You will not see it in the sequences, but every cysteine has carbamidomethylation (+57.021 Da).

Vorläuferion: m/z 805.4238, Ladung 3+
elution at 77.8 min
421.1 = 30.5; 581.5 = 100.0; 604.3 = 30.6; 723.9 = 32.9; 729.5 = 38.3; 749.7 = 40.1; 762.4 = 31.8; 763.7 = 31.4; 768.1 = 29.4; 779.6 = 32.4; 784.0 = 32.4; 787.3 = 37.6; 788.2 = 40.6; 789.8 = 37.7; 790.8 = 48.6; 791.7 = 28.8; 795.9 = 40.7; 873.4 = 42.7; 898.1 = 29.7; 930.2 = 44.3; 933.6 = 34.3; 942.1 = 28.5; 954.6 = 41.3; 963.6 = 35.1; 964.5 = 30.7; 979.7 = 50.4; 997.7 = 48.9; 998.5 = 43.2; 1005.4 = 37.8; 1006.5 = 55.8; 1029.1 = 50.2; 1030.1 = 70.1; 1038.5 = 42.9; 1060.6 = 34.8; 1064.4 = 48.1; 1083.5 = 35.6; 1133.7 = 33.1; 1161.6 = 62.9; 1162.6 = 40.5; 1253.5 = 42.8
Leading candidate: TFVAGDGKSYQVPMLAQLSVFR
Match probability: 0.90
Modified residues: none
Molecular formula: C110H172N28O31S
Monoisotopic mass: 2413.2464 Da
Mass error: +1.3 ppm
Explained intensity: 23%
Protein: Glia-derived nexin (Serpine2, Q07235)
Protein positions: 206-227
Residues whose order the peaks leave open: T1-F2, V3-V12, L15-S19, V20-R22
What each peak is:
y(3): 421.1
y(13)-NH3^2: 768.1
y(8): 933.6
b(19)^2: 997.7
y(9): 1064.4
y(20)^2: 1083.5
y(10): 1161.6
y(10) M+1: 1162.6
b(12): 1253.5

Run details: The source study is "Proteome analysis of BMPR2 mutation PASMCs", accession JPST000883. Sample: Mus musculus. Sample details: material: pulmonary artery smooth muscle cells; genotype: BMPR2 mutant, PERK conditional knockout; treatment: hypoxia. The sample was digested using trypsin. Mass spectrometer used: Orbitrap Fusion ETD. Fragment masses are of low resolution, good to about 0.5 m/z.